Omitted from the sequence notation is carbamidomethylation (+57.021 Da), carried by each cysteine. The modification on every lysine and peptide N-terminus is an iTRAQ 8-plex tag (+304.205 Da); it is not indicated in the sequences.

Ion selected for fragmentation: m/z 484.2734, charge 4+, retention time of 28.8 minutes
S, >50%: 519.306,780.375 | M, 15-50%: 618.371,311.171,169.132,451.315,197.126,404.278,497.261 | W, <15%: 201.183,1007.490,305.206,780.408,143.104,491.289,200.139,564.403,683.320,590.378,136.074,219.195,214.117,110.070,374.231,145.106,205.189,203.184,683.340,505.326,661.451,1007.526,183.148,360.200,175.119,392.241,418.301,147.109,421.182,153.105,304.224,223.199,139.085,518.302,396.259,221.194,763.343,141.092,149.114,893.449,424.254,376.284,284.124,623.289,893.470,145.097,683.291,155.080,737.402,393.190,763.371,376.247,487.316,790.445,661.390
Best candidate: VDVIPVNLPGEHGQR
ID confidence: confident
Chemical formula: C78[13C]7H140N25[15N]O25
Precursor error: -2.2 ppm
Share of listed intensity explained: 61%
Bonds covered: 10 of 14
From protein: Fibronectin (FN1, A0ABI7ZUC0)
Residues: 939-953
Taxon: Felis catus
Precursor neutral mass: 1933.064 Da
Residues whose order the peaks leave open: I4-V6, G10-E11, G13-Q14
Fragment ions: 175.12: y1, 360.20: y3, 497.26: y4, 683.32: y6, 780.38: y7, 893.45: y8, 1007.49: y9, 404.28: b1, 519.31: b2, 618.37: b3, 763.34: y7-NH3, 376.28: a1, 590.38: a3, 155.08: internal-PG, 169.13: internal-PV-CO, 197.13: internal-PV, 214.12: internal-VN, 284.12: internal-PGE, 311.17: internal-PVN, 421.18: internal-PGEH, 424.25: internal-IPVN, 110.07: Imm-H

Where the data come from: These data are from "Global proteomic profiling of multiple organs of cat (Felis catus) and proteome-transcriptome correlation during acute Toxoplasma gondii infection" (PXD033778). The sample derives from Felis catus. Recorded for this sample: time: 7 days post-infection. The sample was digested using trypsin. The measurements were made on TripleTOF 5600.